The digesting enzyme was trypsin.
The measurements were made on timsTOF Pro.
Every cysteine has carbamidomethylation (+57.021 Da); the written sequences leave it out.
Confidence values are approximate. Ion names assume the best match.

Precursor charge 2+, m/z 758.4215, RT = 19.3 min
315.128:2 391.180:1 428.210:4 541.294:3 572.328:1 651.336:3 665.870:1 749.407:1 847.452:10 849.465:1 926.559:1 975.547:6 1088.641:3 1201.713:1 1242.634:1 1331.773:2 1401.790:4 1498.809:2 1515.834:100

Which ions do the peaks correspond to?
391.180 -> y3 +DEK | 651.336 -> y5 +FL | 847.452 -> y7 +PV | 975.547 -> y8 +K | 1201.713 -> y10 +II | 1401.790 -> y12 +AE | 315.128 -> b3 +NAE | 428.210 -> b4 +I | 541.294 -> b5 +I | 1515.834 -> p

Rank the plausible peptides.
{"NAEIIKPVFLDEK": "99%"}

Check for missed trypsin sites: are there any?
No.